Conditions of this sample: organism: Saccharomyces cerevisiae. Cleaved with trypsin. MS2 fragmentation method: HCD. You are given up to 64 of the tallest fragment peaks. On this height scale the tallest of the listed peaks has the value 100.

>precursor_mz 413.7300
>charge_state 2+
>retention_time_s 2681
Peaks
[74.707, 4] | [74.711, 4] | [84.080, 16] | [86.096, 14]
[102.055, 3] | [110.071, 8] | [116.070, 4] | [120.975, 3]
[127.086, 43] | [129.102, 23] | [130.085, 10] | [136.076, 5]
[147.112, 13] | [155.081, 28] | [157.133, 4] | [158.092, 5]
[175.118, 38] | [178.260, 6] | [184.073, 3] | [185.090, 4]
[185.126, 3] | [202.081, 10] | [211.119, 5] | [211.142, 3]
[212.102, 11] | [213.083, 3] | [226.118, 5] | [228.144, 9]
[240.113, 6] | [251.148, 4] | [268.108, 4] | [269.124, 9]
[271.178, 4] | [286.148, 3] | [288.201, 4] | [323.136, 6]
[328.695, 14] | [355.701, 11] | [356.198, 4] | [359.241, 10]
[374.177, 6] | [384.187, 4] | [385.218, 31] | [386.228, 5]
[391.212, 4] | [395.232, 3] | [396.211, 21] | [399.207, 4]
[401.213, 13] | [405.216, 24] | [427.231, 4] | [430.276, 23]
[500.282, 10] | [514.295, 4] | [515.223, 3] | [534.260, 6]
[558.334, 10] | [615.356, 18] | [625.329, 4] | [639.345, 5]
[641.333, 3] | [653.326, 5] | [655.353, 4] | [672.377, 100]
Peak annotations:
y1 +R	175.118
y2 +L	288.201
y3 +A	359.241
y4 +A	430.276
y5 +Q	558.334
y6 +G	615.356
y7 +G	672.377
y8++ +P	385.218
b2 +GP	155.081
b3 +G	212.102
b4 +G	269.124
y1-NH3	158.092
y2-NH3	271.178
y7-NH3	655.353
a2	127.086
precursor-NH3++	405.216
int. AL-CO	157.133
int. AL	185.126
imm(L/I)	86.096
Putative peptide: GPGGQAALR (firm)
Chemical formula: C34H59N13O11; Bonds covered: 8 of 8; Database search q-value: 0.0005; Observed mass: 825.445 Da; Specificity: one end was not made by the enzyme; Order taken from the database: none